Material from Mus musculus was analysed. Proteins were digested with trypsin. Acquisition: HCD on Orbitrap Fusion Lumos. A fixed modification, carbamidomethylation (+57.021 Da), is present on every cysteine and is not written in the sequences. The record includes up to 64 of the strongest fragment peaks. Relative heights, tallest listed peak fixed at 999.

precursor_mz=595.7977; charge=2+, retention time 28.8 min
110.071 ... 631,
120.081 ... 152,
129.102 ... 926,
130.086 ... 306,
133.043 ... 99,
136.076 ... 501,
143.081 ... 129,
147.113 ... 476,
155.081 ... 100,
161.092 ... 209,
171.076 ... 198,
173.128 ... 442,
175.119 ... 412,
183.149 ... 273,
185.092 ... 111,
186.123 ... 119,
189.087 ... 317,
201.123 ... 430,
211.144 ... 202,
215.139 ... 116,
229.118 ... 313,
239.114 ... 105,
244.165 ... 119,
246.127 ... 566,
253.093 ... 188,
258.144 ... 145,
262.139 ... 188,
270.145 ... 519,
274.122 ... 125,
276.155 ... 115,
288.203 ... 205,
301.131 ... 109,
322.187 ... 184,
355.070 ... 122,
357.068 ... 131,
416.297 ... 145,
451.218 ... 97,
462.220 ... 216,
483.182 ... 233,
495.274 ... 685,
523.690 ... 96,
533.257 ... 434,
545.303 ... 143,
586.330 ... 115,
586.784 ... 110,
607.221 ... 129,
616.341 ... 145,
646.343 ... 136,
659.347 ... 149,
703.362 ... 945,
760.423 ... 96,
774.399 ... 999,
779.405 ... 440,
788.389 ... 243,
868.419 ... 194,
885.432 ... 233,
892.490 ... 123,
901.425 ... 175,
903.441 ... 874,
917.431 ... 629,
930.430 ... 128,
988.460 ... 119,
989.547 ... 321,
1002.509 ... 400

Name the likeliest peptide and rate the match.
STVEAGIAGEEK
Match probability: 99%
Not ruled out: none found

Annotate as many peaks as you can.
y8 774.40
y7 703.36
y1-H2O 129.10
y9 903.44
b3-H2O 270.15
y1 147.11
y5 533.26
y10 1002.51
b2 189.09
y1-NH3 130.09
y9-H2O 885.43
y4 462.22
a2 161.09
b2-H2O 171.08
y2-H2O 258.14
y6 646.34
y2 276.16

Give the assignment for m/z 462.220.
The peak at m/z 462.220 belongs to y4, i.e. the last 4 residues (GEEK), charge 1+.

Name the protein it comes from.
Zinc finger and BTB domain-containing protein 1 (Zbtb1, Q91VL9), residues 305 to 316.

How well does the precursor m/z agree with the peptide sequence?
Theory gives m/z 595.7986; the error is then -1.5 ppm.

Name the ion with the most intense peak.
You are looking at y8 at m/z 774.399, which corresponds to the last 8 residues (AGIAGEEK), charge 1+.